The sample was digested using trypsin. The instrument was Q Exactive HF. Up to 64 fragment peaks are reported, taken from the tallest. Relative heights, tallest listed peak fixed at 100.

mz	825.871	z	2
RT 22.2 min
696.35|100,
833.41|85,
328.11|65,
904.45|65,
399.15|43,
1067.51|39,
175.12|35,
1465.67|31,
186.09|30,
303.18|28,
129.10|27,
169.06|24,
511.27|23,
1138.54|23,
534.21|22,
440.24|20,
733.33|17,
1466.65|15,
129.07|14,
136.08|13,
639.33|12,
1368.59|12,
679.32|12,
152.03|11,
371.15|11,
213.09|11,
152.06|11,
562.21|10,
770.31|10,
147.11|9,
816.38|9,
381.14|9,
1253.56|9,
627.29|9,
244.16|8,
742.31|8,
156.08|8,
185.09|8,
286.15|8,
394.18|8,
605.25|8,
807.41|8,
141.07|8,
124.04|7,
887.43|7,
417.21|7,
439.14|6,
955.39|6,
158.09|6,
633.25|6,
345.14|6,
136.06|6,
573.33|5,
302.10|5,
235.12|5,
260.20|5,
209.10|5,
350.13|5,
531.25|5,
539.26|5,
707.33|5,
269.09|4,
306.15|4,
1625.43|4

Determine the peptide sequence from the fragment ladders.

The precursor at m/z 825.871, charge 2+, has a neutral mass of 1649.727 Da.

From the C-terminus, the y series, with water plus one proton (19.018) as its origin:
y1 175.12: +156.10 = R
y2 303.18: +128.06 = Q
y3 440.24: +137.06 = H
y4 511.27: +71.03 = A
y5 639.33: +128.06 = Q
y6 696.35: +57.02 = G
y7 833.41: +137.06 = H
y8 904.45: +71.04 = A
y9 1067.51: +163.06 = Y
y10 1138.54: +71.03 = A
y11 1253.56: +115.02 = D
y12 1368.59: +115.03 = D
What is left from the last y ion to MH+: 282.14 = a stretch of undetermined residues

Series: b; read from: N-terminus; start: a proton (1.007):
b2 186.09: +185.08 = a gap, perhaps A + N, or G + Q
b 955.39: +769.30 = a stretch of undetermined residues

From b 186.09, y 1368.59 and the neutral mass: 97.06 = P

Combined: [185.08 Da]PDDAYAHGQAHQR. These steps give only the mass of each gap.

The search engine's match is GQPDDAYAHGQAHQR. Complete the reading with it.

- GQ: calculated 185.080, observed 185.08
Calculated mass 1649.729 Da; observed 1649.727 Da.

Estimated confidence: 99%
Assignments: 175.12 y1; 303.18 y2; 440.24 y3; 511.27 y4; 639.33 y5; 696.35 y6; 833.41 y7; 417.21 y7++; 904.45 y8; 1067.51 y9; 1138.54 y10; 1253.56 y11; 627.29 y11++; 1368.59 y12; 1465.67 y13; 733.33 y13++; 186.09 b2; 955.39 b9; 286.15 y2-NH3; 679.32 y6-NH3; 816.38 y7-NH3; 887.43 y8-NH3; 169.06 b2-NH3; 381.14 b4-NH3; 158.09 a2; 185.09 internal-PD-CO; 209.10 internal-AH; 213.09 internal-PD; 302.10 internal-DDA; 328.11 internal-PDD; 350.13 internal-DAY; 394.18 internal-AHGQ; 399.15 internal-PDDA; 562.21 internal-PDDAY; 633.25 internal-PDDAYA; 136.08 imm. Y